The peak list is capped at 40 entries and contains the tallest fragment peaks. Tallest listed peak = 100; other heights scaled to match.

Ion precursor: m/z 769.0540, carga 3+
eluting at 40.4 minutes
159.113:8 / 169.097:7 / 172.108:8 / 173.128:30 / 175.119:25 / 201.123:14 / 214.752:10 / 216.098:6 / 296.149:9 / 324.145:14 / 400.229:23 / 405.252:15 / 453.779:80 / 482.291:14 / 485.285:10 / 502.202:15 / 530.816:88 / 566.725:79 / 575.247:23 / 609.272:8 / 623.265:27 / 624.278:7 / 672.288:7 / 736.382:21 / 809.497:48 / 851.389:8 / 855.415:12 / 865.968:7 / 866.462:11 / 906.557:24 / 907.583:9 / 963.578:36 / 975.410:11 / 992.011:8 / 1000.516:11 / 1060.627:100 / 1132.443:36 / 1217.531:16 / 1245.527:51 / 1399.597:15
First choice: HWNHPDSEELPGPPIAKPQR
Certainty: secure
Formula: C103H153N31O30; Monoisotopic mass: 2304.1400 Da; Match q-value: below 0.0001; Protein match: Wings apart-like protein homolog (Wapl, Q65Z40); Location: 568-587; Observed mass: 2304.140 Da; Residues whose order the peaks leave open: H1-W2, N3-H4, P5-E8, P14-K17, P18-Q19
What each peak is:
159.113:8 = ? / 169.097:7 = ? / 172.108:8 = ? / 173.128:30 = ? / 175.119:25 = y1 / 201.123:14 = ? / 214.752:10 = ? / 216.098:6 = ? / 296.149:9 = a2 / 324.145:14 = b2 / 400.229:23 = y3 / 405.252:15 = y7(2+) / 453.779:80 = y8(2+) / 482.291:14 = y9(2+) / 485.285:10 = ? / 502.202:15 = b8(2+) / 530.816:88 = y10(2+) / 566.725:79 = b9(2+) / 575.247:23 = b4 / 609.272:8 = ? / 623.265:27 = b10(2+) / 624.278:7 = ? / 672.288:7 = ? / 736.382:21 = ? / 809.497:48 = y7 / 851.389:8 = ? / 855.415:12 = ? / 865.968:7 = ? / 866.462:11 = ? / 906.557:24 = y8 / 907.583:9 = ? / 963.578:36 = y9 / 975.410:11 = ? / 992.011:8 = ? / 1000.516:11 = ? / 1060.627:100 = y10 / 1132.443:36 = b9 / 1217.531:16 = a10 / 1245.527:51 = b10 / 1399.597:15 = b12

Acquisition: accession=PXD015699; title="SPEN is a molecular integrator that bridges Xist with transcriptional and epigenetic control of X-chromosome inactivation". The sample is from Mus musculus. Digestion protease: trypsin. The instrument was Q Exactive HF-X, and the fragmentation method was HCD.